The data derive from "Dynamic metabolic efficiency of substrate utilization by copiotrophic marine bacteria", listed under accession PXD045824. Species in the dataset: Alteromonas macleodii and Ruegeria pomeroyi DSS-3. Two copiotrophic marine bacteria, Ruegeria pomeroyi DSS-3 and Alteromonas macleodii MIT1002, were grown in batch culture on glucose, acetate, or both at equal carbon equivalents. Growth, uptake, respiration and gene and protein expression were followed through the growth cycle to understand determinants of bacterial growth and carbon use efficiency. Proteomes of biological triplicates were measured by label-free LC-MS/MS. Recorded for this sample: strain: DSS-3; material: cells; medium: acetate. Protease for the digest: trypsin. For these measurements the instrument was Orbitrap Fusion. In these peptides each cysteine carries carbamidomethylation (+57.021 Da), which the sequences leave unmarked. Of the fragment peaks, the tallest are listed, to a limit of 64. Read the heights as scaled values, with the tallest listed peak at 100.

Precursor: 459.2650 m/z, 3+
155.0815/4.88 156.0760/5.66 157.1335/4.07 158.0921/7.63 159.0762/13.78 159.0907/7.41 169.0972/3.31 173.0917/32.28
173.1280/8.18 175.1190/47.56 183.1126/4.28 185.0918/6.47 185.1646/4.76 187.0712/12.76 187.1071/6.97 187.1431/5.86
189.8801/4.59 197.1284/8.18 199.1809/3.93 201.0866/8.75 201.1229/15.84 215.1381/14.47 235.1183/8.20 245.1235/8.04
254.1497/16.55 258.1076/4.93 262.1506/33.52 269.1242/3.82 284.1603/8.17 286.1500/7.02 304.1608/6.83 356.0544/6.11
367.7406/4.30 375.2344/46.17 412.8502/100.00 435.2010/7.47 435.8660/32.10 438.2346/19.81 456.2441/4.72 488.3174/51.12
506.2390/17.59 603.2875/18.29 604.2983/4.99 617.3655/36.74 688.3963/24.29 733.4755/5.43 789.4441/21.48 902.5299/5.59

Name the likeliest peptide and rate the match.
* ATVTTITAELLSR [secure, 99%]

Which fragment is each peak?
155.0815 b2-18 | 158.0921 y1-17 | 173.0917 b2 | 173.1280 internal-TV-28 | 175.1190 y1 | 183.1126 internal-TV-18 | 187.1431 internal-TI-28 | 197.1284 internal-TI-18 | 201.0866 internal-AE | 201.1229 internal-TV | 215.1381 internal-TI | 245.1235 y2-17 | 254.1497 b3-18 | 262.1506 y2 | 375.2344 y3 | 456.2441 b5-18 | 488.3174 y4 | 617.3655 y5 | 688.3963 p(2+) | 789.4441 y7 | 902.5299 y8

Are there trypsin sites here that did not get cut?
Count: 0.